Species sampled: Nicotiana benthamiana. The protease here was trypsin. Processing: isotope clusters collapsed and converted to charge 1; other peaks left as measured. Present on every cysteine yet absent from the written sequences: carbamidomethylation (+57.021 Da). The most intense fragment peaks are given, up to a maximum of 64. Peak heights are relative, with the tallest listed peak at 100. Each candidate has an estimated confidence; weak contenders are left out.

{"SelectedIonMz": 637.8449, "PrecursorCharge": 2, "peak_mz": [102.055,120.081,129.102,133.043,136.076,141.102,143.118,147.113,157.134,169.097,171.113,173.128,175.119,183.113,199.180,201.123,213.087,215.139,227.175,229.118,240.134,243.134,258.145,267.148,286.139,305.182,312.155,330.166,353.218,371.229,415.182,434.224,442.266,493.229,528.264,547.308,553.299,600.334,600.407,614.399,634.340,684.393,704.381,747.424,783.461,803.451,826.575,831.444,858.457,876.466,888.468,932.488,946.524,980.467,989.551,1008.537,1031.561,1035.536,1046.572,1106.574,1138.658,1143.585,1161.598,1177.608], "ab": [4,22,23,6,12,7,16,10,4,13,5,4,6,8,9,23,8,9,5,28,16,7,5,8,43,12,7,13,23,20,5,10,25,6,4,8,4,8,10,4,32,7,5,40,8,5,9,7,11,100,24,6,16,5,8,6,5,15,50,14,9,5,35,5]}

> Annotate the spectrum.
mz,ion
147.113,y_1 +K
305.182,y_3 +GT
434.224,y_4 +E
547.308,y_5 +L
634.340,y_6 +S
747.424,y_7 +L
876.466,y_8 +E
989.551,y_9 +I
1046.572,y_10 +G
1161.598,y_11 +D
229.118,b_2 +LD
286.139,b_3 +G
528.264,b_5 +IE
129.102,y_1-H2O
858.457,y_8-H2O
1143.585,y_11-H2O
201.123,a_2
258.145,a_3
143.118,int GI-CO
171.113,int GI
215.139,int IE-CO
243.134,int IE
312.155,int ELS-H2O
330.166,int ELS
415.182,int DGIE
102.055,imm(E)

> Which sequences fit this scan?
LDGIELSLEGTK
Estimated probability: 99%
Alternative assignments: none found

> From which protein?
A-kinase anchor protein 17A (LOC104242649, A0A1U7YB51, Nicotiana sylvestris), residues 128 to 139 (other genes whose proteins hold it: 2).

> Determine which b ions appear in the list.
b2, b3 and b5.